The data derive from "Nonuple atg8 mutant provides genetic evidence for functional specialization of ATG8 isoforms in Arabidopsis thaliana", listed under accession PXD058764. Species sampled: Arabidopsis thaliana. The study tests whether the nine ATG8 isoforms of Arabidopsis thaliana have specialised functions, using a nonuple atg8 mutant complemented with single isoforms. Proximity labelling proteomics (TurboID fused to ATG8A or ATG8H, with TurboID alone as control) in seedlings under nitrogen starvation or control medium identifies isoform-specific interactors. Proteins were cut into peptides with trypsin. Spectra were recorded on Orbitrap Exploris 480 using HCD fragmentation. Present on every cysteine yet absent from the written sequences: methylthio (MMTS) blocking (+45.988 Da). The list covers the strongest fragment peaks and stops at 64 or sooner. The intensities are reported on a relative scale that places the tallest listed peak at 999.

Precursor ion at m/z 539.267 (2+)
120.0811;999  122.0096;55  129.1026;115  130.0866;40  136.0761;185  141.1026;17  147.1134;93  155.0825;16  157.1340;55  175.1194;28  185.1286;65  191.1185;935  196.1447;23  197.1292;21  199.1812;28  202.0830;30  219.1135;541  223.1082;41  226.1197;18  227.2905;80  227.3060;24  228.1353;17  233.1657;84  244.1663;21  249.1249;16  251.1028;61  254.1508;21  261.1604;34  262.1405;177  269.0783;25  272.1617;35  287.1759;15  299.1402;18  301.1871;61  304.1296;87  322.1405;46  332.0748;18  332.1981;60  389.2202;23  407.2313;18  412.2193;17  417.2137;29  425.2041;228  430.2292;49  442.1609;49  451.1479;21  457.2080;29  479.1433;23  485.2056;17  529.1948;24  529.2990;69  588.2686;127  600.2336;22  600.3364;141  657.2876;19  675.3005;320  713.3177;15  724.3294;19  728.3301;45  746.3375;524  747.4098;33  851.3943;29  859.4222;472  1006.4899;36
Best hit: AFLASYYDK
Posterior probability: 0.99
Other possibilities: nothing close
Modified residues: none
Formula: C52H72N10O15
Calculated mass: 1076.5179 Da
Explained intensity: 84%
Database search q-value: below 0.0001
Observed mass: 1076.519 Da
Order not fixed by the main ion series: none
Annotation: [(120.0811, "immonium F"), (129.1026, "y1-H2O"), (130.0866, "y1-NH3"), (136.0761, "immonium Y"), (147.1134, "y1"), (157.1340, "int(LA-CO)"), (185.1286, "int(LA)"), (191.1185, "a2"), (219.1135, "b2"), (223.1082, "int(SY-CO)"), (233.1657, "int(FL-CO)"), (251.1028, "int(SY)"), (254.1508, "int(LAS-H2O)"), (261.1604, "int(FL)"), (262.1405, "y2"), (272.1617, "int(LAS)"), (304.1296, "int(ASY-H2O)"), (322.1405, "int(ASY)"), (332.1981, "b3"), (425.2041, "y3"), (442.1609, "int(YYD)"), (485.2056, "int(ASYY)"), (529.1948, "int(SYYD)"), (588.2686, "y4"), (657.2876, "y5-H2O"), (675.3005, "y5"), (728.3301, "y6-H2O"), (746.3375, "y6"), (859.4222, "y7"), (1006.4899, "y8")]